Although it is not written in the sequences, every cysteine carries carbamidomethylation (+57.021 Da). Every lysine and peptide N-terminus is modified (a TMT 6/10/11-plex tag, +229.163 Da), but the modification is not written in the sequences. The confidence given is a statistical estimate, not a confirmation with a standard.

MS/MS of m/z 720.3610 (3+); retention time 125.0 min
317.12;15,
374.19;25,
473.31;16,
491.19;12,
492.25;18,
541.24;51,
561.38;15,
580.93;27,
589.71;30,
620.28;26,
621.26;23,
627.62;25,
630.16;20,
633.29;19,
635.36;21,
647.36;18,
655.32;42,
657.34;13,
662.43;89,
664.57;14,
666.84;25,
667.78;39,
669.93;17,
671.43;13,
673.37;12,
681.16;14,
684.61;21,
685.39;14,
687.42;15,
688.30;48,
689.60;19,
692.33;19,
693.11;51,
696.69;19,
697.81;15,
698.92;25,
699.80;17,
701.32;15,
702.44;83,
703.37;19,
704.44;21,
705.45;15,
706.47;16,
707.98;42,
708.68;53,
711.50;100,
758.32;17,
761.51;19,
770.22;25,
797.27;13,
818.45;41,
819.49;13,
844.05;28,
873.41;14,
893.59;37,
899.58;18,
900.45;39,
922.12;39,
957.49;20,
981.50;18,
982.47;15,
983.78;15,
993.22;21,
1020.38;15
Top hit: DATLQDM[+15.9949]GTYVVM[+15.9949]VGAAR
Confidence in the match: confident, 99%
Theoretical neutral mass: 2158.0601 Da | Precursor mass error: +0.5 ppm | Cleavages seen: 11 of 17 | Source protein: Titin (Ttn, A2ASS6) | Taxon: Mus musculus | Precursor neutral mass: 2158.061 Da
Annotation: [(317.12, "y(3)"), (374.19, "y(4)"), (473.31, "y(5)"), (491.19, "y(9) 2+"), (589.71, "b(9) 2+"), (620.28, "y(6)"), (662.43, "b(10)-H2O 2+"), (671.43, "b(10) 2+"), (701.32, "y(13) 2+ or y(7)-H2O"), (758.32, "b(5)"), (818.45, "y(8)"), (819.49, "y(8) M+1"), (844.05, "b(13) 2+"), (873.41, "b(6)"), (893.59, "b(14) 2+"), (922.12, "b(15) 2+"), (957.49, "b(16) 2+"), (981.50, "y(9)"), (993.22, "b(17) 2+"), (1020.38, "b(7)")]

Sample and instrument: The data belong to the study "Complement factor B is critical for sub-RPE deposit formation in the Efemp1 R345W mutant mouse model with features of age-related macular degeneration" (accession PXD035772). Sample source (organism): Mus musculus. Digest: trypsin. Instrument: Orbitrap Fusion Lumos, CID. MS2 resolution: low (0.5 m/z tolerance).